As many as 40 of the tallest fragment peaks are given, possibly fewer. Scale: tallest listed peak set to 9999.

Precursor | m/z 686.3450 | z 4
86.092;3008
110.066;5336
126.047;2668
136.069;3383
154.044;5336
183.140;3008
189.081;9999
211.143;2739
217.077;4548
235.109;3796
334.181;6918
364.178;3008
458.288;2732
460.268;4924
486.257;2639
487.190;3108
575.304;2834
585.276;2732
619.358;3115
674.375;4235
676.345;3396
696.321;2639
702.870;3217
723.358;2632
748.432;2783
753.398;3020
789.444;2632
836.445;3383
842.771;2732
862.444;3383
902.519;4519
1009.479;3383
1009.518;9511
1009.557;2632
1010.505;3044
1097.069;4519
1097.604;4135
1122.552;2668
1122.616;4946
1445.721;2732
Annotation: 460.268 is y3 | 575.304 is y4 | 676.345 is y5 | 862.444 is y6 | 1009.479 is y7 | 1122.552 is y8 | 1445.721 is y11 | 723.358 is y11++ | 1097.069 is y18++ | 842.771 is y21+++
Proposed sequence: SEPVHPFGLAVYGEHIFWTDWVR (confidence 90%)
Precursor mass error: +4.3 ppm; Matched intensity: 22%; Cleavages seen: 9 of 22; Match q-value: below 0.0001; Protein match: Prolow-density lipoprotein receptor-related protein 1 (LRP1, Q07954); Organism: Homo sapiens

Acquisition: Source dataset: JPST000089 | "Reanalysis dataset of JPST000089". Sampled organism(s): Homo sapiens. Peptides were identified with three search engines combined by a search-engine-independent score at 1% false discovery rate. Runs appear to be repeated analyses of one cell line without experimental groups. The enzyme used for digestion was trypsin. Measurements were performed with TripleTOF 5600 as the instrument.